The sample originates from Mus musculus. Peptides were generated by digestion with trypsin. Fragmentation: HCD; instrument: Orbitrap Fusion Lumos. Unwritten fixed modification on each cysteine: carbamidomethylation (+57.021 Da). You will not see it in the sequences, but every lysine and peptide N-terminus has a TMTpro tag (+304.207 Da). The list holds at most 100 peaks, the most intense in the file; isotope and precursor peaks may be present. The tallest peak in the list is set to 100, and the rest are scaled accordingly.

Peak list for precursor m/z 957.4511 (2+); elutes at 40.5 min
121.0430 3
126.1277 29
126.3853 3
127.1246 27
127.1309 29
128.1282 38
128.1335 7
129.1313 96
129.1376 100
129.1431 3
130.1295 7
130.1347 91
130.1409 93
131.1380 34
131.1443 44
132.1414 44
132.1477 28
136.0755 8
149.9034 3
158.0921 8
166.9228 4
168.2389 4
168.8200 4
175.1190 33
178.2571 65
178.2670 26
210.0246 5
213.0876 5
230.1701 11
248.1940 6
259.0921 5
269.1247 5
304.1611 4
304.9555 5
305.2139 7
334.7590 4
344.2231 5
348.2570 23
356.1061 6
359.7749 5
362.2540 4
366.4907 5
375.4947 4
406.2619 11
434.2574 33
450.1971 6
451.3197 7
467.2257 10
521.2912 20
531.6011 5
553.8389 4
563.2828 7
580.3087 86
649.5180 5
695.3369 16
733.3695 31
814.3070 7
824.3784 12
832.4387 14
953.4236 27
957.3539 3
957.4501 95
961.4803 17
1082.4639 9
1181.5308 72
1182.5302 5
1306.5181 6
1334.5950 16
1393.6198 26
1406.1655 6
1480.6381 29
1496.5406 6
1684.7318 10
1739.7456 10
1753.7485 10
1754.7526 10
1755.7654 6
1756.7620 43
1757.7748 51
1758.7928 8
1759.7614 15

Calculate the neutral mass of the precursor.
Evaluating 2 × (m/z − 1.00728) gives 1912.888 Da.

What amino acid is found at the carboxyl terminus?
Arginine, R.

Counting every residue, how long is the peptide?
The peptide is 13 residues long.

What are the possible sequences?
ESPDVEEEDLYER, high, 99%

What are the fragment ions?
reporter ion (126.13); reporter ion (127.12); reporter ion (127.13); reporter ion (128.13); reporter ion (128.13); reporter ion (129.13); reporter ion (129.14); reporter ion (129.14); reporter ion (130.13); reporter ion (130.13); reporter ion (130.14); reporter ion (131.14); reporter ion (131.14); reporter ion (132.14); reporter ion (132.15); Imm-Y (136.08); y(1)-NH3 (158.09); y(1) (175.12); internal PD (213.09); internal EE (259.09); y(2) (304.16); intact tag (305.21); a(1) (406.26); b(1) (434.26); y(3)-NH3 (450.20); y(3) (467.23); b(2) (521.29); y(4)-NH3 (563.28); y(4) (580.31); y(5) (695.34); b(4) (733.37); y(6) (824.38); b(5) (832.44); y(7) (953.42); parent 2+ (957.45); b(6) (961.48); y(8) (1082.46); y(9) (1181.53); y(9) iso1 (1182.53); b(9) (1334.60); y(11) (1393.62); y(12) (1480.64)

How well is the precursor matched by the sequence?
The computed m/z is 957.4504; the error is therefore +0.7 ppm.

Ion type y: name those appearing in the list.
y1, y2, y3, y4, y5, y6, y7, y8, y9, y11 and y12.